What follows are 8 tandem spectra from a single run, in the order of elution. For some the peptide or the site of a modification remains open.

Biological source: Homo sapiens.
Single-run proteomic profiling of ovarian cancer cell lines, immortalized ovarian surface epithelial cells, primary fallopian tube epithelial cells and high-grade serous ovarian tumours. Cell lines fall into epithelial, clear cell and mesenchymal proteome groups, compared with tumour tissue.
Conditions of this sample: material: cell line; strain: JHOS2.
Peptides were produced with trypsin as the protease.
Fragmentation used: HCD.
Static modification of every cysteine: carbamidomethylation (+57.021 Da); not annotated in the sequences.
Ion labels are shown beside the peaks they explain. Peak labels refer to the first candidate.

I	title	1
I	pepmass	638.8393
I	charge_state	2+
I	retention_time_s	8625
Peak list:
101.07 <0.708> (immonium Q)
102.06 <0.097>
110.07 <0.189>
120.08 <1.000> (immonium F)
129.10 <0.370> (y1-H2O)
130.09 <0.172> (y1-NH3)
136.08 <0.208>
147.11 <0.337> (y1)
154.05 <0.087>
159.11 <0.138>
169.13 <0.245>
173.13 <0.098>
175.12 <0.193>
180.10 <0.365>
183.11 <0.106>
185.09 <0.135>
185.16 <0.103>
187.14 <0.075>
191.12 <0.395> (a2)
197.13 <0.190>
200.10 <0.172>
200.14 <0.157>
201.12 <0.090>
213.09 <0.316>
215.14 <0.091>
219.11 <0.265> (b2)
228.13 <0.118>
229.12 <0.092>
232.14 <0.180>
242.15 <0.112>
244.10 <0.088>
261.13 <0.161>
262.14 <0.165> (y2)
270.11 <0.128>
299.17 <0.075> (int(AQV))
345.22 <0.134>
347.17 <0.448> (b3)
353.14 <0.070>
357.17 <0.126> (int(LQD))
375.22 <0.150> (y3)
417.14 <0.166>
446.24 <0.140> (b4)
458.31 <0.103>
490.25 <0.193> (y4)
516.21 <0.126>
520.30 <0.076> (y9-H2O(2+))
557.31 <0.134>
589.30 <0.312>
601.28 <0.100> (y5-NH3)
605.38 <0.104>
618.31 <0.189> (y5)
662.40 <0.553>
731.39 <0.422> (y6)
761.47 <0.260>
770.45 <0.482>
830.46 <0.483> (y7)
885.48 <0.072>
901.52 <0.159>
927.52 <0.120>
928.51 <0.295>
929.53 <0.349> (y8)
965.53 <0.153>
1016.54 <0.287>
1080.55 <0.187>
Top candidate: FAQVVLQDLDK via the M+1 peak
Confidence: highly likely, 90%
Modified residues: none
Calculated monoisotopic mass: 1274.6871 Da
Measured neutral mass: 1275.664 Da (M+1 peak)
Order not fixed by the main ion series: F1-A2

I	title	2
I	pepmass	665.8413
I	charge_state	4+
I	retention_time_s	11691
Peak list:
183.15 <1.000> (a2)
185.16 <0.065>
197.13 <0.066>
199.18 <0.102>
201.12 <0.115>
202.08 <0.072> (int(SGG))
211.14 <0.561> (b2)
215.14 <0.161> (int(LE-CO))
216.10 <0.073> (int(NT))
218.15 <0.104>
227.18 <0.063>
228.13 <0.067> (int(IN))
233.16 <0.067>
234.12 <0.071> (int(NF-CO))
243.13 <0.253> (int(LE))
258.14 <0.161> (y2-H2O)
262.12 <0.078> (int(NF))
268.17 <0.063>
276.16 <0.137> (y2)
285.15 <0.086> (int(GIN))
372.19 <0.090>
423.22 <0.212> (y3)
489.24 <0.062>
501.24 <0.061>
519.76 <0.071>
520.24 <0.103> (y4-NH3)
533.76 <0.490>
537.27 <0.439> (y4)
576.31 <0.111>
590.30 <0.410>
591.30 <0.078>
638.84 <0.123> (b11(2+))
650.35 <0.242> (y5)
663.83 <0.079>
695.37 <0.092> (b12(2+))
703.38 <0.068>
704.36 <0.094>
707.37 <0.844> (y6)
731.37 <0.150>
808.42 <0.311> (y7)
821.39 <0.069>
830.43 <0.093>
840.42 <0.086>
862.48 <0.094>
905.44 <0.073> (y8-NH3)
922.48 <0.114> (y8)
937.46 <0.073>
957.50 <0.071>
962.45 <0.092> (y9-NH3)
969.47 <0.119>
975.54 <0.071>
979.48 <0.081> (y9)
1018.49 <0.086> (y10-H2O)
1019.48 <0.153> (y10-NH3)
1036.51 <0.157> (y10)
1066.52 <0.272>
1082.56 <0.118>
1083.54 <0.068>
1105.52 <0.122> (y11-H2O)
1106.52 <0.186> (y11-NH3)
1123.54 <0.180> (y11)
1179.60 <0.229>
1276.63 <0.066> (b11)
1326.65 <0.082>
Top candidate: PLPPSERLEQELFSGGNTGINFEK via the M+1 peak
Confidence: highly likely, 90%
Modified residues: none
Calculated monoisotopic mass: 2658.3289 Da
Measured neutral mass: 2659.336 Da (M+1 peak)
Order not fixed by the main ion series: P1-L2, P3-E11, E23-K24

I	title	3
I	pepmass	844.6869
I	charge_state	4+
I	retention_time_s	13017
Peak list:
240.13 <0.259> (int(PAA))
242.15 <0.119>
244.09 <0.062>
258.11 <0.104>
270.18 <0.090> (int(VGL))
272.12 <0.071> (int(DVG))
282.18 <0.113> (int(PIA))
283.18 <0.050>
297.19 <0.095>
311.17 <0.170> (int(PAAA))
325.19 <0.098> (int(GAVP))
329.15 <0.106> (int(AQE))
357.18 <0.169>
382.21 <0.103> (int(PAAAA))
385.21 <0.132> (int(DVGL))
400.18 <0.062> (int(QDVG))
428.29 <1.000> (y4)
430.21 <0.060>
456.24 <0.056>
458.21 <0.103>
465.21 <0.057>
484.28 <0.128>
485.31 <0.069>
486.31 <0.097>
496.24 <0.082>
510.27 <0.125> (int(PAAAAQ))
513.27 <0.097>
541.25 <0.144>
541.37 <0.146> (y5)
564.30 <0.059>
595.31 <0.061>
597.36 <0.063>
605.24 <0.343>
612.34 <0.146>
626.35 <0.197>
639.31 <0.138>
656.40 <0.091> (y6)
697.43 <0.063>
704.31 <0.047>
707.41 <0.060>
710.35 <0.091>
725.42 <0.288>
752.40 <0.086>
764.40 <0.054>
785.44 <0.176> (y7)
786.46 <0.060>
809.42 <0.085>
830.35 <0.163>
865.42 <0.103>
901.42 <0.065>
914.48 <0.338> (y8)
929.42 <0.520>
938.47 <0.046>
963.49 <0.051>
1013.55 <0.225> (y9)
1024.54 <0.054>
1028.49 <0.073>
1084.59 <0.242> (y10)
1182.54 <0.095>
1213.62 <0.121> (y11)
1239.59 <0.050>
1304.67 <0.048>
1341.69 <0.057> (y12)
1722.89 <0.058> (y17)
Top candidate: (+42.01)-IQDVGLVPMGGVMSGAVPAAAAQEAVEEDIPIAK
Confidence: highly likely, 90%
Modified residues: acetylation on the N-terminus
Calculated monoisotopic mass: 3374.7102 Da
Measured neutral mass: 3374.718 Da
Order not fixed by the main ion series: I1-V17, P18-A22, P31-K34

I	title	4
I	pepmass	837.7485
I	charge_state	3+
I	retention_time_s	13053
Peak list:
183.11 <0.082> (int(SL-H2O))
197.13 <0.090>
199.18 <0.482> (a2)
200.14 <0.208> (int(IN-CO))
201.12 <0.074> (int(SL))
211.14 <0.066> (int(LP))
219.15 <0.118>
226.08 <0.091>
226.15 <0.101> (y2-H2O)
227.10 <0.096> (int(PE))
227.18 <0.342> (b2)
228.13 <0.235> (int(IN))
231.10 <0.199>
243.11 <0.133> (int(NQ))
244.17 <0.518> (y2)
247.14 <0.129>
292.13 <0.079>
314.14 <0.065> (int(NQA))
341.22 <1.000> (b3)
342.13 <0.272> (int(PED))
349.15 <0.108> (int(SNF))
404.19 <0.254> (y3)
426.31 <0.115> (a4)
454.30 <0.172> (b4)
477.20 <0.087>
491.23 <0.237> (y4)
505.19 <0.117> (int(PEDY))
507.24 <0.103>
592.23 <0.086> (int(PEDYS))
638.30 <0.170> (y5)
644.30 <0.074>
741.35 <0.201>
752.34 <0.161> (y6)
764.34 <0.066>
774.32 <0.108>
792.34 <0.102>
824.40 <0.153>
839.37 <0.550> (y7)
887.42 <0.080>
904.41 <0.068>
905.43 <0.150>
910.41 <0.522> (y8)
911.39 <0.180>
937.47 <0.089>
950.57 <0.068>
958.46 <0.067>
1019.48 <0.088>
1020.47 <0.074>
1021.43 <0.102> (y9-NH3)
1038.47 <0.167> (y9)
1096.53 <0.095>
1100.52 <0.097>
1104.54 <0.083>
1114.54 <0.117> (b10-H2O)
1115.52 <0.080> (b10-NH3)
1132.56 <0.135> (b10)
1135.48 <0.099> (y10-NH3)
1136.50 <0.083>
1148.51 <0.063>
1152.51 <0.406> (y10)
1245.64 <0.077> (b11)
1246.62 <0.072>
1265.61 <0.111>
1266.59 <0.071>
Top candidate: LINLPEDYSSLINQASNFSCPK via the M+1 peak
Confidence: highly likely, 90%
Modified residues: only the fixed ones
Calculated monoisotopic mass: 2509.2159 Da
Measured neutral mass: 2510.224 Da (M+1 peak)
Order not fixed by the main ion series: P5-S10, P21-K22

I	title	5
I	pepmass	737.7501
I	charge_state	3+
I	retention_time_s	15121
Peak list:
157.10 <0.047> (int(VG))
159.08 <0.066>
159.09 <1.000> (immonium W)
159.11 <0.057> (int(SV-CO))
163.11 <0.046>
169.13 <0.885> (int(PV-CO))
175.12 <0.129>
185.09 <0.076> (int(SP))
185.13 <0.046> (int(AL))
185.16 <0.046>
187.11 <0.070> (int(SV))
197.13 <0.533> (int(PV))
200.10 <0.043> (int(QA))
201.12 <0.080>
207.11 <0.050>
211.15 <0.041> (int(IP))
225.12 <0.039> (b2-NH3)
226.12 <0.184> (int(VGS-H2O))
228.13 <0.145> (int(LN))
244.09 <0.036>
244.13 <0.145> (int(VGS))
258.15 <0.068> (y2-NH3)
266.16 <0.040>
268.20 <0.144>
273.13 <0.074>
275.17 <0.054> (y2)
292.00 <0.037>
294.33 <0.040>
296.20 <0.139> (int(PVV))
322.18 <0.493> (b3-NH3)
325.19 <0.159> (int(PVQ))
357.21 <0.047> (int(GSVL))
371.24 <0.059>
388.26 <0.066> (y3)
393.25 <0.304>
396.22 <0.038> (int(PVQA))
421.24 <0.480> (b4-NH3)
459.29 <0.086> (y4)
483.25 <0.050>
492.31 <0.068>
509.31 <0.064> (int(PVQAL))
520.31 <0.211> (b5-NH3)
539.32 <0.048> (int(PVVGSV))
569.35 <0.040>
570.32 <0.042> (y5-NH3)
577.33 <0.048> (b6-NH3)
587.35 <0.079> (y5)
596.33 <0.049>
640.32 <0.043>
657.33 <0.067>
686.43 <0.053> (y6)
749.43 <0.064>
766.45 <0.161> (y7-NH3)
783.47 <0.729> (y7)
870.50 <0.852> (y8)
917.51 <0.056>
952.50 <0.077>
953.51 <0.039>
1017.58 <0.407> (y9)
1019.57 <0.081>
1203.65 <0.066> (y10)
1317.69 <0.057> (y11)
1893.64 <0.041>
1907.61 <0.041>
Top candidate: QIPVVGSVLNWFSPVQALQK via the M+1 peak
Confidence: more likely than not, 65%
Runners-up: Q(+0.98)IPVVGSVLNWFSPVQALQK (less likely, 25%)
A deamidated peptide is hard to tell from a heavier isotope of the unmodified one.
Measured neutral mass: 2210.228 Da (M+1 peak)

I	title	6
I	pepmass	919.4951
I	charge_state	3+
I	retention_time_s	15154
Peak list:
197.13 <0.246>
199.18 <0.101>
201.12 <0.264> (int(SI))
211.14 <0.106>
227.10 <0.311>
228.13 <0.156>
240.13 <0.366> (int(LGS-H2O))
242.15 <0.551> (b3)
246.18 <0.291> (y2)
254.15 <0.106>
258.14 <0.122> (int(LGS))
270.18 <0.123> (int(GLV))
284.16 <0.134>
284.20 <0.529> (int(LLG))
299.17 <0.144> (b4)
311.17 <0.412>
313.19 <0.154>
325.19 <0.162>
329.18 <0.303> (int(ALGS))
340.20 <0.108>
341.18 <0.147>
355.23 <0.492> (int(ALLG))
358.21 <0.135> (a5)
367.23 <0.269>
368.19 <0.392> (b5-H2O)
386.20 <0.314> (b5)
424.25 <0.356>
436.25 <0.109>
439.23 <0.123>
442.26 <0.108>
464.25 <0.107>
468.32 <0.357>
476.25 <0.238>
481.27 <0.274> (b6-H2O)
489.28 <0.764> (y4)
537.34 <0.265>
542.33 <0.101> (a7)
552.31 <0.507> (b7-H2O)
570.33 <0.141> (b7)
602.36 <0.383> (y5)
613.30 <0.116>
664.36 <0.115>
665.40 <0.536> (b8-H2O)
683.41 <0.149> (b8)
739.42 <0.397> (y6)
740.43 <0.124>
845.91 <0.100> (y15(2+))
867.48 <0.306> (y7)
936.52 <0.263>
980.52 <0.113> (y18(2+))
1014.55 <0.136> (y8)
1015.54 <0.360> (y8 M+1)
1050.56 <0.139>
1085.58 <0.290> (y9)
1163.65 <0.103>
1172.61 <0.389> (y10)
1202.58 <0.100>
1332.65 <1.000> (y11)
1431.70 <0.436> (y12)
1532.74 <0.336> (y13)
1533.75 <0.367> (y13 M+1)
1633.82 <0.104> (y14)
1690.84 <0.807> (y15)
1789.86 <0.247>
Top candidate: GALGSIALLGLVGTTVCSAFQHLGWVK via the M+1 peak
Confidence: highly likely, 90%
Modified residues: only the fixed ones
Calculated monoisotopic mass: 2754.4891 Da
Measured neutral mass: 2755.463 Da (M+1 peak)
Order not fixed by the main ion series: G1-L3, I6-A7, G10-V12, G24-W25, V26-K27

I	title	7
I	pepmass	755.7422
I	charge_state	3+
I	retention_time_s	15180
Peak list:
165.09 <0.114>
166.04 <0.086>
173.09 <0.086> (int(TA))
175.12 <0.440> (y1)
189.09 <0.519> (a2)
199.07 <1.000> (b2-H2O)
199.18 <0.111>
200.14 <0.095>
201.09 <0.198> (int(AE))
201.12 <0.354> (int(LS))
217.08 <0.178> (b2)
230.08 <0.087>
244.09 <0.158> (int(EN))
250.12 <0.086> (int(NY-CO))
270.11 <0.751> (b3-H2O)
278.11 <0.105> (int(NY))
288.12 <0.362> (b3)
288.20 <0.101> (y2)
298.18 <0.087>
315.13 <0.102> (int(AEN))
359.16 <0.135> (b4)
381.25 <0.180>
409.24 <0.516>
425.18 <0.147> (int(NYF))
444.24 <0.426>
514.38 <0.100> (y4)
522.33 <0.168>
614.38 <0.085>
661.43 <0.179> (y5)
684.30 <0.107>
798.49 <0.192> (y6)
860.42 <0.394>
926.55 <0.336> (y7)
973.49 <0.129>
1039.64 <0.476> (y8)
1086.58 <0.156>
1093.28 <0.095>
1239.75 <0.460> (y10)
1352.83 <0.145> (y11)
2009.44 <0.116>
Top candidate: DTAAENYFLSILQHFLLIR via the M+1 peak
Confidence: highly likely, 90%
Modified residues: none
Calculated monoisotopic mass: 2263.2001 Da
Measured neutral mass: 2264.205 Da (M+1 peak)
Order not fixed by the main ion series: D1-T2, E5-F8, S10-I11

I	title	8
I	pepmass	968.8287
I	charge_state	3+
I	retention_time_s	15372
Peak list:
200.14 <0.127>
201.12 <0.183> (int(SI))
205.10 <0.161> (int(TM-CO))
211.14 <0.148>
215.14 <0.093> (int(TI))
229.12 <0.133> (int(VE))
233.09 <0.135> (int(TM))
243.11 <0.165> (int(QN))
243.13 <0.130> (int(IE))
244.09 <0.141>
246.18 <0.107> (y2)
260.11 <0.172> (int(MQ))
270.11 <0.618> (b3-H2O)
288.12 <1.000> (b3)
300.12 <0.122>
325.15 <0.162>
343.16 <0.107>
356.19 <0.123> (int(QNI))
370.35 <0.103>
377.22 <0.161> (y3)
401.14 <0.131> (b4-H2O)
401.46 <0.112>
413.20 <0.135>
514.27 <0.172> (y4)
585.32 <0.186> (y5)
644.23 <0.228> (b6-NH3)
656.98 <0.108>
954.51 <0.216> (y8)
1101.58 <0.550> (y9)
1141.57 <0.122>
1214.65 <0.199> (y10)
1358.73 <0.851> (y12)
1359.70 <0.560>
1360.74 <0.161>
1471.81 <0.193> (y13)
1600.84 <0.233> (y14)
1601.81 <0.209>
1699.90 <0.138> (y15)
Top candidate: ADTMQNIESTIVELGSIFQQLAHMVK via the M+1 peak
Confidence: highly likely, 90%
Modified residues: none
Calculated monoisotopic mass: 2902.4569 Da
Measured neutral mass: 2903.464 Da (M+1 peak)
Order not fixed by the main ion series: A1-T3, M4-I11, G15-S16, Q19-L21, V25-K26